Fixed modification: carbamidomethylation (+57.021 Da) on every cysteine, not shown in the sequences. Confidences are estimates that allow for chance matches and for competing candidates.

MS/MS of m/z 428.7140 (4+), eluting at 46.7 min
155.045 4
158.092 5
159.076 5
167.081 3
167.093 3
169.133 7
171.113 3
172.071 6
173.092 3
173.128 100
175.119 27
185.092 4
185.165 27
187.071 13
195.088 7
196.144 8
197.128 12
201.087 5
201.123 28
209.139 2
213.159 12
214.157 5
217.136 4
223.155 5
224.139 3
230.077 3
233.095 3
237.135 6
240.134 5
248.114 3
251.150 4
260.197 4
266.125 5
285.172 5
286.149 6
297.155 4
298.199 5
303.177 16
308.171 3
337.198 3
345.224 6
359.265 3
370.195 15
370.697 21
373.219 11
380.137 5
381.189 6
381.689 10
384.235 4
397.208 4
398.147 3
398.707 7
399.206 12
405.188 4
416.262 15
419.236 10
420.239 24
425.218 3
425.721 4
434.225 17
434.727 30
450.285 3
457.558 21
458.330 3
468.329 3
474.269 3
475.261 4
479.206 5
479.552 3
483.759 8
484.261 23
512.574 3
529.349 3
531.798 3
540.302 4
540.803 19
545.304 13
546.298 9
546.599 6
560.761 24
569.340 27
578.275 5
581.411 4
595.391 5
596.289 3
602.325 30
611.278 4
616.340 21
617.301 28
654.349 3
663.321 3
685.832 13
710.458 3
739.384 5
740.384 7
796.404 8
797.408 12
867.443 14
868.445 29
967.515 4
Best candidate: GNAVHLGERDCSLQR
Posterior probability: 0.99
Modified residues: only the fixed ones | Formula: C68H114N26O24S | Mass error: +2.9 ppm | Matched intensity: 17% | Bonds covered: 8 of 14 | Order taken from the database: G1-N2, A3-V4, G7-D10, C11-S12
Peak annotations: y1 = 175.12; y2 = 303.18; y3 = 416.26; y5 = 663.32; y9^2+ = 560.76; y10^2+ = 617.30; y11^2+ = 685.83; y11^3+ = 457.56; b2 = 172.07; y1-17 = 158.09; y2-17 = 286.15; b2-17 = 155.05
Probable co-eluting peptide: TVIVAGHGAEAVR/3 at m/z 427.24, with b2 = 201.12; y3 = 345.22; y4 = 474.27; y5 = 545.30; y6 = 602.33; y7 = 739.38; y8 = 796.40; y9 = 867.44

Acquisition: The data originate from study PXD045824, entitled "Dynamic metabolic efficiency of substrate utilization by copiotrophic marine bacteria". Species in the dataset: Alteromonas macleodii and Ruegeria pomeroyi DSS-3. Sample conditions: strain: DSS-3; material: cells; medium: acetate. Protein cleavage by trypsin. Note that the instrument was Orbitrap Fusion.